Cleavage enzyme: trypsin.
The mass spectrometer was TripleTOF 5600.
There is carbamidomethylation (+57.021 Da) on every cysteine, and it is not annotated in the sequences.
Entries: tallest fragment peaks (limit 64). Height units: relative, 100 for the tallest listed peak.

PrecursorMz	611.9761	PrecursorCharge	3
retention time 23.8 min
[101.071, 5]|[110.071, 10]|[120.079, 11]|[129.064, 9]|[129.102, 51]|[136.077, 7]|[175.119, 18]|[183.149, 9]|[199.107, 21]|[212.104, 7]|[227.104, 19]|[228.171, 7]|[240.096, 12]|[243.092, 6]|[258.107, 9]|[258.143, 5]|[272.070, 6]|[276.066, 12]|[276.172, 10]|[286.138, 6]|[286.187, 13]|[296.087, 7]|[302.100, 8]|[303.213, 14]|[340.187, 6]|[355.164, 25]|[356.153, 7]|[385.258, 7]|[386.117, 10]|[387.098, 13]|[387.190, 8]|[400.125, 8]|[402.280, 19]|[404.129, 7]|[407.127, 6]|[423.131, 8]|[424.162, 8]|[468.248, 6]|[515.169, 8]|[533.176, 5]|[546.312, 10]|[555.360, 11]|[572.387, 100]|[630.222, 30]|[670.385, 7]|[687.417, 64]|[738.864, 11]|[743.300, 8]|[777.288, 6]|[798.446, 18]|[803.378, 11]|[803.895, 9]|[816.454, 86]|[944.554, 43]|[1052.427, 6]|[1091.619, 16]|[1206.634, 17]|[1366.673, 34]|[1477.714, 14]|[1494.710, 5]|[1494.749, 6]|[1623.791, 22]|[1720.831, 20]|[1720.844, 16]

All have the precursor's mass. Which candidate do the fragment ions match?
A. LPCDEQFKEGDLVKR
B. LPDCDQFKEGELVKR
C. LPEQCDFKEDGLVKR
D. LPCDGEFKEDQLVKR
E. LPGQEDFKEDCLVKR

LPEQCDFKEDGLVKR, listed as C. Counting the matched b and y ions gives 11 for A, 5 for B, 17 for C, 5 for D and 5 for E.

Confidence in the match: 0.99
Peak labels: 101.07 (imm Q), 120.08 (imm F), 175.12 (y1), 183.15 (a2), 199.11 (int. PE-CO), 227.10 (int. PE), 228.17 (int. VK), 240.10 (int. EQ-H2O), 258.11 (int. EQ), 258.14 (int. KE), 276.07 (int. CD), 276.17 (int. FK), 286.14 (int. DGL), 286.19 (y2-NH3), 302.10 (int. EDG), 303.21 (y2), 340.19 (b3), 355.16 (int. PEQ), 385.26 (y3-NH3), 402.28 (y3), 423.13 (int. CDF), 468.25 (b4), 546.31 (y9(2+)), 555.36 (y5-NH3), 572.39 (y5), 630.22 (int. PEQCD), 670.39 (y6-NH3), 687.42 (y6), 738.86 (y12-H2O(2+)), 743.30 (b6), 777.29 (int. PEQCDF), 798.45 (y7-H2O), 803.38 (y13-H2O(2+)), 816.45 (y7), 944.55 (y8), 1091.62 (y9), 1206.63 (y10), 1366.67 (y11), 1477.71 (y12-NH3), 1494.75 (y12), 1623.79 (y13), 1720.83 (y14)